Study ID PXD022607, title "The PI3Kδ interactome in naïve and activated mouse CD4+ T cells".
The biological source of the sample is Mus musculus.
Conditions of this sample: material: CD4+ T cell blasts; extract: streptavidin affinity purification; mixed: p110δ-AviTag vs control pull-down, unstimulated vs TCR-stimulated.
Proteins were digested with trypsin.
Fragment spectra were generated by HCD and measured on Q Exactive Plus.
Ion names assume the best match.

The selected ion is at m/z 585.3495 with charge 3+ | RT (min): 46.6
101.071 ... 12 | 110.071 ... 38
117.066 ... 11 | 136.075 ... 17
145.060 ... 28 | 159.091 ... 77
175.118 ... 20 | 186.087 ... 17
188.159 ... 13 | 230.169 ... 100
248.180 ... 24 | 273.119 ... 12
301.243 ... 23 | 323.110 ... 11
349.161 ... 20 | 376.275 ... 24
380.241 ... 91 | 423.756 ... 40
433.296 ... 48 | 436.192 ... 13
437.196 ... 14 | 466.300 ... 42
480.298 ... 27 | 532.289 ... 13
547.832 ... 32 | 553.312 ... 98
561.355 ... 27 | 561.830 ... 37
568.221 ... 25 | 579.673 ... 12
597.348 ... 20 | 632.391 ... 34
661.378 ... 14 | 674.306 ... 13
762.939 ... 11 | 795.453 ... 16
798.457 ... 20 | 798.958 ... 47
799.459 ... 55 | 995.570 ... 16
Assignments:
- y1, 376.275
- y2, 433.296
- y3, 561.355
- y4, 632.391
- y5, 795.453
- y7, 995.570
- b3^2, 380.241
- b4^2, 423.756
- b5^2, 480.298
- b6^2, 561.830
- b7^2, 597.348
- b8^2, 661.378
- b6-NH3^2, 553.312
- precursor-NH3^3, 579.673
- internal-QG, 186.087
- Imm-Q, 101.071
- Imm-Y, 136.075
- whole tag, 230.169
Sequence: [TMT6plex]-GK[TMT6plex]DSLYAQGK[TMT6plex] [confident, 99%]
Mods: a TMT 6/10/11-plex tag on the N-terminus, a TMT 6/10/11-plex tag on K2 and a TMT 6/10/11-plex tag on K10
Chemical formula: C70[13C]12H135N16[15N]3O22
Mass error: -4.3 ppm
Matched intensity: 54%
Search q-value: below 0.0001